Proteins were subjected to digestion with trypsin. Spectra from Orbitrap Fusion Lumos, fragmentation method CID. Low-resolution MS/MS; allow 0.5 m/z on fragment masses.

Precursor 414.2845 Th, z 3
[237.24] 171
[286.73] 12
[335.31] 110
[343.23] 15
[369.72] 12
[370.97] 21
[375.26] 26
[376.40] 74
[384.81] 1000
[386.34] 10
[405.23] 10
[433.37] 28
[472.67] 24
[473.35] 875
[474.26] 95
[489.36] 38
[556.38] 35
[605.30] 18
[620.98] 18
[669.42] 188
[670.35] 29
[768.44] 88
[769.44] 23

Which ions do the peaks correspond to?
mz,ion
473.35,y2+
237.24,y2++
343.23,b1+
556.38,b3+
669.42,b4+
335.31,b4++
768.44,b5+
384.81,b5++
433.37,b6++
474.26,y2+ iso1
670.35,b4+ iso1
769.44,b5+ iso1

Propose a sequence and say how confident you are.
[TMT6plex]-LVNIVPK[TMT6plex], high

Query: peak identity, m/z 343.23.
At m/z 343.23: b1+, corresponding to the first residue (L), charge 1+.